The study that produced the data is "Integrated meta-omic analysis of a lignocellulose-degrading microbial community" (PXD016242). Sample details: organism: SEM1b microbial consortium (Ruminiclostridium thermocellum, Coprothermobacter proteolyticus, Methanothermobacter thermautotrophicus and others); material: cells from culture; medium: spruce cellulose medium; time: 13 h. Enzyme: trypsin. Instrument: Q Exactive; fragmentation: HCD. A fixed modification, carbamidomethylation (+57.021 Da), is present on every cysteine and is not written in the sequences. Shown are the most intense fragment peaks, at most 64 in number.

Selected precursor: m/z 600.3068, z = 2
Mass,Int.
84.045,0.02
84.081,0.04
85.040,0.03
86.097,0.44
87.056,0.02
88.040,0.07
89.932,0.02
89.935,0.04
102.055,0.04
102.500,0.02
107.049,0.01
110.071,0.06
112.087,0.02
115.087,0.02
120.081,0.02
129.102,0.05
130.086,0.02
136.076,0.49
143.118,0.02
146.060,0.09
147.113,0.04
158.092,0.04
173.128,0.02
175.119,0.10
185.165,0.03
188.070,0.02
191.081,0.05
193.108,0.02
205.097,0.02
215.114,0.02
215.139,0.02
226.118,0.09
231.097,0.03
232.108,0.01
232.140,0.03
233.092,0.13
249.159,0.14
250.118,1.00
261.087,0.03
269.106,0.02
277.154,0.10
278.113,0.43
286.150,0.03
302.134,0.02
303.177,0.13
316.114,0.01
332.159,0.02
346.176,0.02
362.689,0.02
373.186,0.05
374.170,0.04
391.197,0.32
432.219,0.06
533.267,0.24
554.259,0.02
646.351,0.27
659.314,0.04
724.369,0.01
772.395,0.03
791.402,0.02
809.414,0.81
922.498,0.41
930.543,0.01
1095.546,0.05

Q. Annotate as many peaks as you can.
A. 84.045 [imm(E-H2O)], 86.097 [imm(L/I)], 87.056 [a(1)+], 102.055 [imm(E)], 112.087 [imm(R-NH3)], 136.076 [imm(Y)], 158.092 [y(1)-NH3+], 175.119 [y(1)+], 215.114 [y(2)-NH3+], 215.139 [internal IT], 231.097 [internal TE], 232.140 [y(2)+], 249.159 [internal YI-CO], 250.118 [a(2)+], 261.087 [b(2)-NH3+], 277.154 [internal YI], 278.113 [b(2)+], 286.150 [y(3)-NH3+], 302.134 [internal TEA], 303.177 [y(3)+], 373.186 [b(3)-H2O+], 374.170 [b(3)-NH3+], 391.197 [b(3)+], 432.219 [y(4)+], 533.267 [y(5)+], 554.259 [b(4)+], 646.351 [y(6)+], 791.402 [y(7)-H2O+], 809.414 [y(7)+], 922.498 [y(8)+]

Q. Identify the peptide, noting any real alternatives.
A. NYIYITEAGR (very strong)

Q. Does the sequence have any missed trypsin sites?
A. None were missed.